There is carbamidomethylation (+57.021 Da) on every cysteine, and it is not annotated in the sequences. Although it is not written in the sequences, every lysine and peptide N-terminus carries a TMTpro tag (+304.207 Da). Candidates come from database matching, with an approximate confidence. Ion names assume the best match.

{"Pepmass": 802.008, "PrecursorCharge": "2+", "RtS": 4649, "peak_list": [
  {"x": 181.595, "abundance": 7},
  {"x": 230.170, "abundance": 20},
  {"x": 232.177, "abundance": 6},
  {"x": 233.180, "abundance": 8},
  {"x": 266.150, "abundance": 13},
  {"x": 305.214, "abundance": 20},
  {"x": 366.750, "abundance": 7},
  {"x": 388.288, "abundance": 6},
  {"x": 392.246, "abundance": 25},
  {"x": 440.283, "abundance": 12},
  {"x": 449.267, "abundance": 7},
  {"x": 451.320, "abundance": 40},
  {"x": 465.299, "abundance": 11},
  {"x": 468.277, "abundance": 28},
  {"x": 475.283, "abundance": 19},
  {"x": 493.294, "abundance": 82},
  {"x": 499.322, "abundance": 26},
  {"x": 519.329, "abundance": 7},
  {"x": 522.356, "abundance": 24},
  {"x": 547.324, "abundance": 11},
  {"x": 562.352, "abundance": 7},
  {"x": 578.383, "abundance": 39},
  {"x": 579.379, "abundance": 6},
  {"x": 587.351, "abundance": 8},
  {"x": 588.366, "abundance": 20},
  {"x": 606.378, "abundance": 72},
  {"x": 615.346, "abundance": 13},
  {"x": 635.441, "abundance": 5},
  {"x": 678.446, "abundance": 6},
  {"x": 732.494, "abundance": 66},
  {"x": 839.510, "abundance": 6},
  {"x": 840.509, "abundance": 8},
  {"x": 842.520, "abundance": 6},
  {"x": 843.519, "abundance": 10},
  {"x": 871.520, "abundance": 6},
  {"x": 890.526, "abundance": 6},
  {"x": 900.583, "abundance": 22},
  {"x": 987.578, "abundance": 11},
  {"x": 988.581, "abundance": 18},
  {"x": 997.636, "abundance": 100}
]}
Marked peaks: 451.320: y1 +K; 522.356: y2 +A; 635.441: y3 +L; 732.494: y4 +P; 900.583: y6 +PA; 997.636: y7 +P; 499.322: y7²⁺; 392.246: b1 +S; 493.294: b2 +T; 606.378: b3 +I; 871.520: b6 +PPA; 475.283: b2-H2O; 588.366: b3-H2O; 465.299: a2; 578.383: a3; 266.150: internal-PPA; 547.324: internal-PPAPLA; 305.214: cleaved tag
Assignment: STIPPAPLAK (0.99)
Modifications: only the fixed ones | Molecular formula: C62[13C]14H129N13[15N]4O19 | Calculated mass: 1602.0002 Da | Explained intensity: 74% | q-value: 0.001 | Source protein: Hydroxymethylglutaryl-CoA synthase, mitochondrial (Hmgcs2, P54869) | Protein positions: 37-46 | Taxon: Mus musculus | Measured neutral mass: 1602.001 Da | Peptide ends: one end was not made by the enzyme | Residues whose order the peaks leave open: P5-A6

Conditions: Sample from Mus musculus. Recorded for this sample: material: liver; mixed channels: liver from 8 mouse strains (129S1/SvImJ, A/J, C57BL/6J, CAST/EiJ, NOD/ShiLtJ, NZO/HlLtJ, PWK/PhJ, WSB/EiJ). For digestion, trypsin was used. Instrument: Orbitrap Eclipse; fragmentation: HCD.